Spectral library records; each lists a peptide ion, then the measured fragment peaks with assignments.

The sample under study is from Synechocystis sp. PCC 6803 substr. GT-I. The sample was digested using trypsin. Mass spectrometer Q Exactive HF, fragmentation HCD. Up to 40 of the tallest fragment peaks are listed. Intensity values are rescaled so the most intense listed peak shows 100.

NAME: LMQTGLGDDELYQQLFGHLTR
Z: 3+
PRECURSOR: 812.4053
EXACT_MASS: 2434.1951
169.134, 100% | 175.119, 29% y1+ | 217.137, 84% a2+ | 230.113, 16% internal QT | 245.132, 22% b2+ | 260.106, 26% internal MQ | 272.161, 12% internal TGL | 276.167, 33% y2+
355.199, 14% | 373.190, 20% b3+ | 389.251, 24% y3+ | 526.312, 23% y4+ | 579.832, 15% | 583.331, 78% y5+ | 631.836, 16% y10++ | 658.354, 14%
725.027, 23% | 730.400, 91% y6+ | 752.902, 13% y12++ | 794.507, 15% | 810.416, 14% y13++ | 843.484, 57% y7+ | 867.927, 14% y14++ | 896.437, 69% y15++
898.920, 12% | 952.975, 24% y16++ | 971.543, 65% y8+ | 981.490, 46% y17++ | 1032.015, 43% y18++ | 1032.516, 65% y18++ isotope | 1078.525, 19% | 1087.046, 14% y19-H2O++
1087.537, 40% y19-NH3++ | 1099.599, 67% y9+ | 1156.589, 28% | 1158.655, 17% | 1262.666, 65% y10+ | 1375.747, 15% y11+ | 1376.750, 15% y11+ isotope | 1504.799, 13% y12+
Reliability: 0.99